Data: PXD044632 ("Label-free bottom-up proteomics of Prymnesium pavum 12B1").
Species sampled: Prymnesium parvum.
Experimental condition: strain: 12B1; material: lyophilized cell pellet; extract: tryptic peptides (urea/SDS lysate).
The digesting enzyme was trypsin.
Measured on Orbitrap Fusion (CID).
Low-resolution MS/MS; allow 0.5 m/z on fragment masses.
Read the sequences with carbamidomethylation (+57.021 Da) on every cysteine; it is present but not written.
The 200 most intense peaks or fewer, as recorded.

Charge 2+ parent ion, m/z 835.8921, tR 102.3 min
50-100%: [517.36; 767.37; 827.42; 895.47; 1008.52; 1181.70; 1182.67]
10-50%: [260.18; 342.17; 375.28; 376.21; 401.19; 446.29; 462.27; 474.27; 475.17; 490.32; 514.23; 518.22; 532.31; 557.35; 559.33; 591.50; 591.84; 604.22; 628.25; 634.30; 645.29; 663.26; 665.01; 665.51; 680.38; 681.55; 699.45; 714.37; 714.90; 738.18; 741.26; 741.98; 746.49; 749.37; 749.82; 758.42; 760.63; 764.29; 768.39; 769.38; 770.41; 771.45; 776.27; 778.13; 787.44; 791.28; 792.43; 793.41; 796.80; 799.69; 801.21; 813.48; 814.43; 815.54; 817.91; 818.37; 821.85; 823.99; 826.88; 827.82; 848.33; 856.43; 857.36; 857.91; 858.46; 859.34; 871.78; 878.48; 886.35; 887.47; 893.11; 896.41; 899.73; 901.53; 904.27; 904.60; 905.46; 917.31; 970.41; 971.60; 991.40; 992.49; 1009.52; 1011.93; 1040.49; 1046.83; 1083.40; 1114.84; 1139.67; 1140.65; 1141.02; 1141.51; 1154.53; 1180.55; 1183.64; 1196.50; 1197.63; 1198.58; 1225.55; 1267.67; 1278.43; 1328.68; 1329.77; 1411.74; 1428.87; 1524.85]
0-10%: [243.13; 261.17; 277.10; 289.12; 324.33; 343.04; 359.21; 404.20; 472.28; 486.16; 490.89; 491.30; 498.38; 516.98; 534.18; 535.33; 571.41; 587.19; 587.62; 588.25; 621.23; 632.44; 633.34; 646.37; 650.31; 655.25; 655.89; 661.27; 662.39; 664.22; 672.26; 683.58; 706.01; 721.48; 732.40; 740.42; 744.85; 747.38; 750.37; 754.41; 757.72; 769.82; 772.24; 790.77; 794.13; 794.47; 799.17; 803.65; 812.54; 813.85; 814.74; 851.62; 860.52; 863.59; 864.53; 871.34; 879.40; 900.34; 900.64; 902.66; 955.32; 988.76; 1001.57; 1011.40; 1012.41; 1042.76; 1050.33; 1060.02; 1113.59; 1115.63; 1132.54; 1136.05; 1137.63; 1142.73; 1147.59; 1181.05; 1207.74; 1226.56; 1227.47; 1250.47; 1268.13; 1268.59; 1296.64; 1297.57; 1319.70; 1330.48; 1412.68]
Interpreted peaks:
mz,ion
260.18,y2
375.28,y3
446.29,y4
517.36,y5
680.38,y6
767.37,y7
895.47,y8
1008.52,y9
1139.67,y10
1267.67,y11
749.82,y13^2+
404.20,b4
532.31,b5
663.26,b6
776.27,b7
991.40,b9
1154.53,b10
1225.55,b11
1296.64,b12
243.13,y2-NH3
878.48,y8-NH3
514.23,b5-H2O
645.29,b6-H2O
1137.63,b10-NH3
826.88,prec-H2O^2+
518.22,y5 M+1
664.22,b6 M+1
681.55,y6 M+1
768.39,y7 M+1
896.41,y8 M+1
992.49,b9 M+1
1009.52,y9 M+1
1140.65,y10 M+1
1226.56,b11 M+1
1297.57,b12 M+1
Best match: ATACQMLQSYAADLK
Certainty: 0.99
Competing matches: none found
Molecular formula: C70H115N19O24S2
Mass error: -6.4 ppm
Matched intensity: 30%
Cleavages seen: 11 of 14
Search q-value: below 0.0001
Taxon: Prymnesium parvum
Neutral mass: 1669.770 Da
Stretches of unproven order: A1-T2, A3-C4, L14-K15